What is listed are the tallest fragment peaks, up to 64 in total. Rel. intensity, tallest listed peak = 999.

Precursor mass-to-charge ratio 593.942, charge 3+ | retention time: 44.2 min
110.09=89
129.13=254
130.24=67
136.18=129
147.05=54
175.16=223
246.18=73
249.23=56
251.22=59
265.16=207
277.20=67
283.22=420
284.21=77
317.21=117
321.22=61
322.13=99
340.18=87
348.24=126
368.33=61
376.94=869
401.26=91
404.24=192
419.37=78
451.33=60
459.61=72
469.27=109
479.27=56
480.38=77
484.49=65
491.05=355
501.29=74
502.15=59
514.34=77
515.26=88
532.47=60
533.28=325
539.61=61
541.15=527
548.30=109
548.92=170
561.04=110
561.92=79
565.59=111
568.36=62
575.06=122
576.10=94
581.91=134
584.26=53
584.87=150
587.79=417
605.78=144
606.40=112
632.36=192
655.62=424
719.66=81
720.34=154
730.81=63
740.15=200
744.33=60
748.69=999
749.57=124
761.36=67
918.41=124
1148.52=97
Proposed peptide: YPRPDSSDTEVESAAR
How sure: 99%
Formula: C73H114N22O30
Monoisotopic mass: 1778.8071 Da
Cleavages seen: 10 of 15
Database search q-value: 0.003
Precursor neutral mass: 1778.804 Da
Stretches of unproven order: P2-P4, D5-D8
Fragment annotation: imm. Y = 136.18, y1 = 175.16, y2 = 246.18, y3 = 317.21, y4 = 404.24, y9-H2O^2+ = 480.38, b4 = 514.34, y5-H2O = 515.26, y5 = 533.28, y15^3+ = 539.61, b10^2+ = 575.06, prec-H2O^3+ = 587.79, y6 = 632.36, y7-NH3 = 744.33, y7 = 761.36, b8 = 918.41, b10 = 1148.52

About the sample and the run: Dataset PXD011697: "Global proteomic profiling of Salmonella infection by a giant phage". Cells pelleted, boiled in SDS buffer, separated on 12% SDS-PAGE, each lane cut into six slices, reduced (TCEP), alkylated (iodoacetamide), trypsin digested in gel; HPLC-ESI-MS/MS on Orbitrap Fusion Lumos. Recorded for this sample: organism: Salmonella enterica serovar Typhimurium; material: cells; medium: M9CA medium with glucose. Protease: trypsin. The instrument used was Orbitrap Fusion Lumos. The fragment scans are low resolution (about ±0.5 m/z).